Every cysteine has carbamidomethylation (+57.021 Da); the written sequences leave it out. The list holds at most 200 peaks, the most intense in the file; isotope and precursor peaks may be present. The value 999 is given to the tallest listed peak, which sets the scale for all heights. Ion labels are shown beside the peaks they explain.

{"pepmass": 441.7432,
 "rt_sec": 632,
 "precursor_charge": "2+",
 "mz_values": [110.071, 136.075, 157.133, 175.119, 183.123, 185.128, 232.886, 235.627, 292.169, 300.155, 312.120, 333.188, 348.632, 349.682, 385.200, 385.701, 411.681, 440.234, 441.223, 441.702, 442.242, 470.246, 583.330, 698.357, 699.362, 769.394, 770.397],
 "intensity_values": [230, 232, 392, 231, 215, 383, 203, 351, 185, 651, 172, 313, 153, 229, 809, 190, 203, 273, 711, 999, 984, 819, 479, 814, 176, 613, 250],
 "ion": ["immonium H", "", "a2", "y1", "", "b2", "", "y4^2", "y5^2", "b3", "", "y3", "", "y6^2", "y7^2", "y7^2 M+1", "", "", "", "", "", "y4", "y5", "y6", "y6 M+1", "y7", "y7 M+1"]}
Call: IADIHSAR
Probability: 0.99
Chemical formula: C37H63N13O12
Monoisotopic mass: 881.4719 Da
Share of listed intensity explained: 63%
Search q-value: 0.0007
Neutral mass: 881.472 Da

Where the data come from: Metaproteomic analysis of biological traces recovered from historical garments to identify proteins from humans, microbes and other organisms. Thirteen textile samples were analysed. The enzyme used for digestion was trypsin. Note that the instrument was Orbitrap Astral.